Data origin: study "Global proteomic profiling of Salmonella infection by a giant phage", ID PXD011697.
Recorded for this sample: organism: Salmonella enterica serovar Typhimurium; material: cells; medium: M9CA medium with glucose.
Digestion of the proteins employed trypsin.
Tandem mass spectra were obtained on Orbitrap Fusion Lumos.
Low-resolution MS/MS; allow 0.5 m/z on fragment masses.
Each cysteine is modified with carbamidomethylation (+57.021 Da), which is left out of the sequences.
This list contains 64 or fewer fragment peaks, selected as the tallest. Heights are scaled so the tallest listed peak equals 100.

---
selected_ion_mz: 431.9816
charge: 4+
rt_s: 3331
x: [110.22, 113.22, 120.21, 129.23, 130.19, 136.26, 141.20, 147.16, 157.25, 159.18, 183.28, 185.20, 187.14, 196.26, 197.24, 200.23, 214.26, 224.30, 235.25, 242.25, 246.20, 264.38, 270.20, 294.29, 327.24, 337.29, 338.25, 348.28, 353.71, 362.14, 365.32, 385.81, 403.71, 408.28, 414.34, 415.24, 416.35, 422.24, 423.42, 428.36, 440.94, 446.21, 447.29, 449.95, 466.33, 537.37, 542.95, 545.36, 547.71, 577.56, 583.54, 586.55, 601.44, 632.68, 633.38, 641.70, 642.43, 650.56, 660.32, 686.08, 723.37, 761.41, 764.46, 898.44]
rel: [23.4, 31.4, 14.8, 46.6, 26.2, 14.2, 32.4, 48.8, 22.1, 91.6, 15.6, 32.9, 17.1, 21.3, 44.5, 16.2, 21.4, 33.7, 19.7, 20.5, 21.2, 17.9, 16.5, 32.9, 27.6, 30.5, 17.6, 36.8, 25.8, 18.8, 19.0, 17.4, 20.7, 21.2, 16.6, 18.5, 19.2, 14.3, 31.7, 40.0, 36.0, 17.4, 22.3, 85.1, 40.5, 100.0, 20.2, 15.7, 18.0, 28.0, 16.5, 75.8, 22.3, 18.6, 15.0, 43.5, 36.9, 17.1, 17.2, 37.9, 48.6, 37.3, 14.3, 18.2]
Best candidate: QLIAQSWHTDEIRK
Chance of being right: 99%
Not ruled out: none in contention
PTMs: none; Chemical formula: C76H121N23O23; Calculated mass: 1723.9006 Da; Precursor error: -1.9 ppm; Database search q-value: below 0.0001; Residues whose order the peaks leave open: Q1-L2, I12-R13
Marked peaks:
110.22  imm H
129.23  y1-H2O
147.16  y1
159.18  imm W
214.26  a2
242.25  b2
327.24  a3
337.29  b3-H2O
408.28  b4-H2O
414.34  b7 2+
416.35  y3
449.95  y7 2+
542.95  y8 2+
545.36  y4
586.55  y9 2+
650.56  y10 2+
660.32  y5
686.08  y11 2+
761.41  y6
898.44  y7